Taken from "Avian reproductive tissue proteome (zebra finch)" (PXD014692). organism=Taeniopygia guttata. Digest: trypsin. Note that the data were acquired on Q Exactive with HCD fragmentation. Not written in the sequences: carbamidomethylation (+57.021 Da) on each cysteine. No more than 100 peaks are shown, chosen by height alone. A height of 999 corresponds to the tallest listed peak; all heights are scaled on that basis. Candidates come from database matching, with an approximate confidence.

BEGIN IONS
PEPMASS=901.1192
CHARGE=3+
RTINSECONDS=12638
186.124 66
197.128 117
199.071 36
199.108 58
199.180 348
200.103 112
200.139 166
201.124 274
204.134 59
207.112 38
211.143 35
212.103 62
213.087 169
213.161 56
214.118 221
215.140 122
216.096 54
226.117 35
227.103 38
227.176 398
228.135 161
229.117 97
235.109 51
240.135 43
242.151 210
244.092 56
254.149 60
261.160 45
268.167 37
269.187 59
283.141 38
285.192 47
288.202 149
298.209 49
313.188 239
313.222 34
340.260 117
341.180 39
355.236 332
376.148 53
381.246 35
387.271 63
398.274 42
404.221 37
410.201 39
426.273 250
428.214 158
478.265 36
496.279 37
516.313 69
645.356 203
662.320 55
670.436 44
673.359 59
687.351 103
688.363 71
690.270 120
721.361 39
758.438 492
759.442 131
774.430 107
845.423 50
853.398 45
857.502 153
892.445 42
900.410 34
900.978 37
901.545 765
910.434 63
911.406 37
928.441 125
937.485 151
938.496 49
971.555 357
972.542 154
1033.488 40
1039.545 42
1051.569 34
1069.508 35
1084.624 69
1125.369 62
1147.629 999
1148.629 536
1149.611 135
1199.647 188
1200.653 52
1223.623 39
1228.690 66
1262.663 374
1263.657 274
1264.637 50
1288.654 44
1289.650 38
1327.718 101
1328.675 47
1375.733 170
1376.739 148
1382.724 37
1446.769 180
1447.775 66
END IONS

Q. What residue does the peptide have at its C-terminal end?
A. R = arginine.

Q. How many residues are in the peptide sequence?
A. Residues: 25.

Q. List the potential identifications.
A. GSLGSNDSPLPDYAQDLNVIEEVIR [0.99]

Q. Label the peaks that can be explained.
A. b3-H2O = 240.135 | y2 = 288.202 | int(PDY) = 376.148 | y3 = 387.271 | int(AQDL) = 428.214 | y4 = 516.313 | y5 = 645.356 | int(PDYAQD) = 690.270 | y6 = 758.438 | y6 isotope = 759.442 | y7 = 857.502 | b10-H2O = 910.434 | b10-NH3 = 911.406 | b10 = 928.441 | y8 = 971.555 | y9 = 1084.624 | y10 = 1199.647 | y10 isotope = 1200.653 | y11 = 1327.718
Likely also present: LLQALDPLYMIQNLR/2 at m/z 901.01, with b2 = 227.176 | b3 = 355.236 | b4 = 426.273 | y6 = 774.430 | y7 = 937.485 | y9 = 1147.629 | y11 = 1375.733 | y12 = 1446.769